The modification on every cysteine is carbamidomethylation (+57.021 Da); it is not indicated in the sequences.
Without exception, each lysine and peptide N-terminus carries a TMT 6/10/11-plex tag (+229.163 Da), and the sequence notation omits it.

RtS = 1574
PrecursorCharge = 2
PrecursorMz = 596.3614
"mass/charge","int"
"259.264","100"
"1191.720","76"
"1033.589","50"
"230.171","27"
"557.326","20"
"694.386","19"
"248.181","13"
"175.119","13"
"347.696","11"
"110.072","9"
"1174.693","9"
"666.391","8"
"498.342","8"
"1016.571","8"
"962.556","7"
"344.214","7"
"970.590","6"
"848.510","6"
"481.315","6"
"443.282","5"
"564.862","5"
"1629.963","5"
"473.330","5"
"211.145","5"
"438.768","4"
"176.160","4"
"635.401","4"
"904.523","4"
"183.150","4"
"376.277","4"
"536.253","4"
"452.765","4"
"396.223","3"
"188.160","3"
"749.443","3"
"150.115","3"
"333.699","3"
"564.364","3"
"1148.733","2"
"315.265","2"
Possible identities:
- NVNHPLIR - 0.99
Precursor mass error: -0.4 ppm
Intensity explained: 48%
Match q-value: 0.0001
From protein: Sporulenol synthase (sqhC, Q796C3)
Taxon: Bacillus subtilis
Measured neutral mass: 1190.708 Da
Residues whose order the peaks leave open: none
Ions assigned:
ion	m/z
y1	175.119
y4	498.342
y5	635.401
y6	749.443
y7	848.510
b1	344.214
b2	443.282
b3	557.326
b4	694.386
b4^2+	347.696
b5^2+	396.223
b6	904.523
b6^2+	452.765
y4-17	481.315
a4	666.391
precursor	1191.720
H immonium	110.072
intact tag	230.171

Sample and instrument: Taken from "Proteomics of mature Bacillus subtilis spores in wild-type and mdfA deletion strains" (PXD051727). Sample: Bacillus subtilis PY79. The sample: strain: PY79; material: mature spores; extract: high pH reversed-phase peptide fraction; fraction: 5. The peptides come from proteins digested with trypsin. Tandem mass spectra were obtained on Orbitrap Fusion.